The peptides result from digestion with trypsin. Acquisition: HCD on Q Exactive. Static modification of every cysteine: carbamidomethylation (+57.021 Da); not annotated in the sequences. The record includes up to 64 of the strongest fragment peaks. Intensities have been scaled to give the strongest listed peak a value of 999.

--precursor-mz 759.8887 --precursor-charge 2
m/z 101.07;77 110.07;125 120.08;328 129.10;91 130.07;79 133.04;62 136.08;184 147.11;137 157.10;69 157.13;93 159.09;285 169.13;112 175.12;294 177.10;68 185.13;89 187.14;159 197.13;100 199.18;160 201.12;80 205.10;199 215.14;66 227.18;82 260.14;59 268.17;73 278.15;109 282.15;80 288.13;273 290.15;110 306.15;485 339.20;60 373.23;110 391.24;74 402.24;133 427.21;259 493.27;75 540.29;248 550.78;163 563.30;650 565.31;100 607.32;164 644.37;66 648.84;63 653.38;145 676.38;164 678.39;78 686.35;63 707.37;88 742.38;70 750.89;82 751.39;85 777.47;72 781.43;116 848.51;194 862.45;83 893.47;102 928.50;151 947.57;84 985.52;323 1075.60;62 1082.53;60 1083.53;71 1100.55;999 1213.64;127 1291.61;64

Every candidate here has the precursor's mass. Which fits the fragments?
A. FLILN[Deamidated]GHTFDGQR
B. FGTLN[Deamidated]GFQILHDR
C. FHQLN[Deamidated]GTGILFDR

Candidate B. Match counts for b and y ions: 2 for A, 16 for B and 3 for C.

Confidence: 0.99
Assignments: 101.07: immonium Q, 110.07: immonium H, 120.08: immonium F, 175.12: y_1+, 177.10: a_2+, 187.14: internal TL-CO, 197.13: internal TL-H2O, 199.18: internal IL-CO, 205.10: b_2+, 215.14: internal TL, 227.18: internal IL, 278.15: a_3+, 288.13: b_3-H2O+, 290.15: y_2+, 306.15: b_3+, 427.21: y_3+, 493.27: y_8++, 540.29: y_4+, 550.78: y_9++, 607.32: y_10++, 648.84: y_11-H2O++, 653.38: y_5+, 686.35: y_12++, 750.89: precursor-H2O++, 751.39: precursor-H2O++ isotope, 781.43: y_6+, 928.50: y_7+, 985.52: y_8+, 1082.53: y_9-H2O+, 1083.53: y_9-NH3+, 1100.55: y_9+, 1213.64: y_10+